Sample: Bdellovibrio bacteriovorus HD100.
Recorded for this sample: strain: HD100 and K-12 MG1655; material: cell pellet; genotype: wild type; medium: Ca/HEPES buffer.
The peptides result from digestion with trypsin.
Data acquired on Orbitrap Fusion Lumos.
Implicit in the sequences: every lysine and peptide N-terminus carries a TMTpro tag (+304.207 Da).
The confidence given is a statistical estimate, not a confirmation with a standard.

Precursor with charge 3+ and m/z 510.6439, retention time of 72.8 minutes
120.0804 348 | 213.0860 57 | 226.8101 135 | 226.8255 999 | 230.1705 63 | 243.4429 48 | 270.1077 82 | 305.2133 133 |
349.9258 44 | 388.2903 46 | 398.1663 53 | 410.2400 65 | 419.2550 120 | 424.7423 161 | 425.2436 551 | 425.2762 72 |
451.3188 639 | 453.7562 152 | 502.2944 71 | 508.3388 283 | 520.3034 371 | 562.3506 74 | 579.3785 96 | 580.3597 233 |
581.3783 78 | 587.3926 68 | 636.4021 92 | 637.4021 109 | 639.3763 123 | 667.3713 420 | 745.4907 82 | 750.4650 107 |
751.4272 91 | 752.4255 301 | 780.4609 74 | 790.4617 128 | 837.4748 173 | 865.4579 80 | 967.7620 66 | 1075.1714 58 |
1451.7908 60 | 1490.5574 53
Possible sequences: {"NTFLGLEK": "99%"}
PTMs: only the fixed ones
Calculated monoisotopic mass: 1528.9110 Da
Share of listed intensity explained: 41%
Backbone bonds with an ion: 7 of 7
Observed mass: 1528.910 Da
Order not fixed by the main ion series: none
Peak assignments:
451.3188 → y1+
580.3597 → y2+
750.4650 → y4+
419.2550 → b1+
520.3034 → b2+
667.3713 → b3+
780.4609 → b4+
837.4748 → b5+
562.3506 → y2-H2O+
502.2944 → b2-H2O+
639.3763 → a3+
120.0804 → imm. F
305.2133 → cleaved tag